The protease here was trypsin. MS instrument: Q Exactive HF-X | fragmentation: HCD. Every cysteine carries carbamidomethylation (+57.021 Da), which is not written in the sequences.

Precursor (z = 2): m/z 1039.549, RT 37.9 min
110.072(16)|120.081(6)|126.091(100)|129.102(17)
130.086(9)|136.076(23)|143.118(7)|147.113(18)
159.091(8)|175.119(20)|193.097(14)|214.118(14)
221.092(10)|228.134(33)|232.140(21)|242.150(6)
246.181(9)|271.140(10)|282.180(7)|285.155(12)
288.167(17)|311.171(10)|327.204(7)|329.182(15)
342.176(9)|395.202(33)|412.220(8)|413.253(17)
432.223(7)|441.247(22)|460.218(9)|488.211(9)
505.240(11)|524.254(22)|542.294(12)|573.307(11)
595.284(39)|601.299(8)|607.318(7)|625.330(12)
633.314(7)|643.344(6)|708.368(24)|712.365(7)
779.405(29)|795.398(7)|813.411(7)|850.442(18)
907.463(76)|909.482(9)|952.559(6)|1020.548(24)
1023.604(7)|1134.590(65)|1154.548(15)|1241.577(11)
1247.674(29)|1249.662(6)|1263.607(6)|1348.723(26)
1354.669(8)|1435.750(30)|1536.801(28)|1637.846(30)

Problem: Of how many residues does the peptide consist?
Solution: The peptide has 21 residues.

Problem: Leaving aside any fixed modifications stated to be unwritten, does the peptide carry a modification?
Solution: Yes. Reportable: acetylation on K5.

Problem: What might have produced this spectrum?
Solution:
1. GGVGK(+42.01)TTSTINLGAALAEYGR - confident

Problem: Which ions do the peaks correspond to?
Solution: 126.091 = imm K(ac)-NH3, 136.076 = imm Y, 143.118 = imm K(ac), 175.119 = y1+, 193.097 = int. YG-CO, 214.118 = b3+, 221.092 = int. YG, 228.134 = int. GK(+42.01), 232.140 = y2+, 242.150 = int. LGA, 271.140 = b4+, 285.155 = int. NLG, 311.171 = int. GK(+42.01)T-H2O, 327.204 = int. VGK(+42.01), 329.182 = int. GK(+42.01)T, 395.202 = y3+, 413.253 = a5+, 441.247 = b5+, 542.294 = b6+, 595.284 = y5+, 625.330 = b7-H2O+, 643.344 = b7+, 708.368 = y6+, 712.365 = b8-H2O+, 779.405 = y7+, 813.411 = b9-H2O+, 850.442 = y8+, 907.463 = y9+, 1020.548 = y10+, 1134.590 = y11+, 1247.674 = y12+, 1348.723 = y13+, 1435.750 = y14+, 1536.801 = y15+, 1637.846 = y16+

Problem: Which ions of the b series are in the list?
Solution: b3, b4, b5, b6 and b7.

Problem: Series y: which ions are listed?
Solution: y1, y2, y3, y5, y6, y7, y8, y9, y10, y11, y12, y13, y14, y15 and y16.

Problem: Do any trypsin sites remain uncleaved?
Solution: No missed cleavages.

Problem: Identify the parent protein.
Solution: Partitioning or sporulation protein (SCO1772, Q9S228), residues 95 to 115.